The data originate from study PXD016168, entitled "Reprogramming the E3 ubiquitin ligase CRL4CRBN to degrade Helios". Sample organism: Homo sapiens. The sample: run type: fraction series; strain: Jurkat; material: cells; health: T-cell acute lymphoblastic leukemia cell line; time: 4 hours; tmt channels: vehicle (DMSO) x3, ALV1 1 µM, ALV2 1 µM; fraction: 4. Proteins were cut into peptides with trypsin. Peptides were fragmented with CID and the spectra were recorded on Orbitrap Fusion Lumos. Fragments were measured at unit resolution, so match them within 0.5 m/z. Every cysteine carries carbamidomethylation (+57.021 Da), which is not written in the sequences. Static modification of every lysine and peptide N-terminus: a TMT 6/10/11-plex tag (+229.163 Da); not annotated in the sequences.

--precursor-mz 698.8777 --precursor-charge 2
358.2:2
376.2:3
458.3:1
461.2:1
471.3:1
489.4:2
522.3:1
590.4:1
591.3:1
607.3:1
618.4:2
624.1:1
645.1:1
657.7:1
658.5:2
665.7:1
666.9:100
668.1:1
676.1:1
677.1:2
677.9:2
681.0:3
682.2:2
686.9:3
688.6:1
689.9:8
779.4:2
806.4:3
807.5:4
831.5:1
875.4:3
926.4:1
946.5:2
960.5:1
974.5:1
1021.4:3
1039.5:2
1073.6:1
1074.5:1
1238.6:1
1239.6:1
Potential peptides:
1. QLFQEVM(ox)TR (prob. 90%)
PTMs: oxidation on M7 | Formula: C58[13C]4H102N15[15N]O18S | Calculated monoisotopic mass: 1395.7383 Da | Mass error: +1.8 ppm | Matched intensity: 9% | Bonds covered: 2 of 8 | Source protein: Nuclear receptor coactivator 1 (NCOA1, Q15788) | Protein positions: 312-320 | Taxon: Homo sapiens | Observed mass: 1395.741 Da | Residues whose order the peaks leave open: Q1-F3, Q4-E5, V6-R9
Fragment assignments: 618.4 (b3) | 689.9 (precursor-H2O²⁺) | 875.4 (b5) | 1021.4 (y8-H2O)